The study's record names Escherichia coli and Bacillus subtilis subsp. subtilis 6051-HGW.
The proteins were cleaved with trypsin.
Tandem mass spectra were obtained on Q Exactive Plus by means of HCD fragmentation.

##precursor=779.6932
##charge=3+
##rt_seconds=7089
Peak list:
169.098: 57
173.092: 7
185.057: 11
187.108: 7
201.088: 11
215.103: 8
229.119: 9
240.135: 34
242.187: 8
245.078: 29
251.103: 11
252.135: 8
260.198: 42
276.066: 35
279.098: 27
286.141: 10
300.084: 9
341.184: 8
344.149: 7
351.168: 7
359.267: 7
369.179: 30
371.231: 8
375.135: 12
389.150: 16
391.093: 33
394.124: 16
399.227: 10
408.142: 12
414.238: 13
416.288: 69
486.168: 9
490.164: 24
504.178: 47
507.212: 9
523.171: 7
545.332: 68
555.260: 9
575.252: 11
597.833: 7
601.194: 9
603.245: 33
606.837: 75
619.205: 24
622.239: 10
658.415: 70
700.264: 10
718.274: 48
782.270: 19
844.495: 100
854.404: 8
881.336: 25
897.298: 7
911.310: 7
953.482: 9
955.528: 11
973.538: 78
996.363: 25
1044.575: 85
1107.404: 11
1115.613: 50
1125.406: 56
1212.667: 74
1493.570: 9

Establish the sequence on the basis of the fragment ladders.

The precursor appears at m/z 779.6932 with charge 3+; its neutral mass is 2336.058 Da.

y series, C-terminal residue first, counted from water plus a proton (19.018):
y2 260.198: +241.180 = a mass that would fit K + L/I
y3 359.267: +99.069 = V
y4 416.288: +57.021 = G
y5 545.332: +129.044 = E
y6 658.415: +113.083 = L/I
y7 844.495: +186.080 = W
y8 973.538: +129.043 = E
y9 1044.575: +71.037 = A
y10 1115.613: +71.038 = A
y11 1212.667: +97.054 = P
From the last y ion up to MH+: 1124.40 = a stretch that the mass alone does not identify

Start at 1.007 (a proton) and follow the b series from the N-terminus:
b2 215.103: +214.096 = a mass that would fit D + V
b3 375.135: +160.032 = C(+57.02)
b4 490.164: +115.029 = D
b5 603.245: +113.081 = L/I
b6 718.274: +115.029 = D
b7 881.336: +163.062 = Y
b8 996.363: +115.027 = D
b9 1125.406: +129.043 = E
b 1493.570: +368.164 = a stretch that the mass alone does not identify

The steps fix [214.096 Da]C[Carbamidomethyl]DLDYDEPAAEWLEGV[241.180 Da], where a mass stands for residues that they leave open. L = Leu or Ile.

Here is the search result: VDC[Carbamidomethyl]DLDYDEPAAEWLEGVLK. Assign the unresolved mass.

Gap 214.096 -> VD (214.095)
Gap 241.180 -> LK (241.179)
Whole peptide: calculated 2336.052 Da, measured 2336.058.

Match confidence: firm
Peak annotations: 169.10 = internal-PA; 173.09 = internal-AE-CO; 187.11 = a2; 201.09 = internal-AE; 215.10 = b2; 229.12 = internal-DL; 240.14 = internal-PAA; 242.19 = y2-H2O; 245.08 = internal-DE; 251.10 = internal-DY-CO; 260.20 = y2; 276.07 = internal-DC[Carbamidomethyl]; 279.10 = internal-DY; 286.14 = internal-EGV; 344.15 = internal-DLD; 359.27 = y3; 369.18 = internal-EPAA; 375.14 = b3; 389.15 = internal-C[Carbamidomethyl]DL; 391.09 = internal-DC[Carbamidomethyl]D; 394.12 = internal-DYD; 399.23 = internal-LEGV; 408.14 = internal-YDE; 414.24 = y7-NH3 2+; 416.29 = y4; 490.16 = b4; 504.18 = internal-DC[Carbamidomethyl]DL; 507.21 = internal-DLDY; 523.17 = internal-DYDE; 545.33 = y5; 555.26 = internal-PAAEW; 575.25 = a5; 597.83 = y11-H2O 2+; 603.25 = b5; 606.84 = y11 2+; 658.42 = y6; 700.26 = b6-H2O; 718.27 = b6; 844.50 = y7; 881.34 = b7; 955.53 = y8-H2O; 973.54 = y8; 996.36 = b8; 1044.58 = y9; 1107.40 = b9-H2O; 1115.61 = y10; 1125.41 = b9; 1212.67 = y11; 1493.57 = b13